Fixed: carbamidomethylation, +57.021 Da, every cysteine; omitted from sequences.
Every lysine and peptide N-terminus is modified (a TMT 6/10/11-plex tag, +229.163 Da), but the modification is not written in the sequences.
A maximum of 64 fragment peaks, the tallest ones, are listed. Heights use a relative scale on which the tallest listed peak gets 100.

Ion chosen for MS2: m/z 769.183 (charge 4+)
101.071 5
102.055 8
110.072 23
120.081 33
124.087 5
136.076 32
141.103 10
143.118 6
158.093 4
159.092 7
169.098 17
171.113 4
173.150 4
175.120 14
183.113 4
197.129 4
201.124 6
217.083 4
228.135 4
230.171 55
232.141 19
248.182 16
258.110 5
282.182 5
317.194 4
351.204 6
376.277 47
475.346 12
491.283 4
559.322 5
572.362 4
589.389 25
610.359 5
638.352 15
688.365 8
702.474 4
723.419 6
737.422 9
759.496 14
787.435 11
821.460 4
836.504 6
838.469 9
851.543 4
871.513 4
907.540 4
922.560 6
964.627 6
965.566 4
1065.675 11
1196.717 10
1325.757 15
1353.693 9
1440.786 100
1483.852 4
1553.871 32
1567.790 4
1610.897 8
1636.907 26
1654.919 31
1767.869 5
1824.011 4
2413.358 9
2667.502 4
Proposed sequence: KYTLTMEDLTPALSEYGINVK, confident, 99%
Calculated mass: 3072.7026 Da
Explained intensity: 63%
Cleavages seen: 14 of 20
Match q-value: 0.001
Organism: Homo sapiens
Ions assigned:
102.06,Imm-E
136.08,Imm-Y
141.10,int PA-28
143.12,int GI-28
169.10,int PA
171.11,int GI
183.11,int LS-18
201.12,int LS
217.08,int SE
228.14,int IN
230.17,cleaved tag
282.18,int PAL
376.28,y1
475.35,y2
572.36,y3-17
589.39,y3
702.47,y4
759.50,y5
851.54,b3
922.56,y6
964.63,b4
1065.68,b5
1196.72,b6
1325.76,b7
1440.79,b8
1553.87,b9
1636.91,b10-18
1654.92,b10

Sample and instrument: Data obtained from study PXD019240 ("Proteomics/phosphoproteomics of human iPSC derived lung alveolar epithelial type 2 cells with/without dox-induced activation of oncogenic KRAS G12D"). Sample source (organism): Homo sapiens. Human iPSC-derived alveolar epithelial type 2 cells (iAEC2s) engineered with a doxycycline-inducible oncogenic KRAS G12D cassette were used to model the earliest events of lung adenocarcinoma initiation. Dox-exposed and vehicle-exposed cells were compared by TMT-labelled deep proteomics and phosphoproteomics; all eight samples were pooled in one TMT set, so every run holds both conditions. Sample conditions: strain: iPSC line with NKX2-1 GFP and SFTPC tdTomato reporters; material: iPSC-derived alveolar epithelial type 2 cells; genotype: doxycycline-inducible KRAS G12D in AAVS1; extract: whole proteome; tmt mix: doxycycline vs vehicle. The enzyme used for digestion was trypsin. Note that the instrument was Q Exactive HF-X. Multiply charged fragments may be listed at their singly charged m/z, since the data were charge-deconvoluted.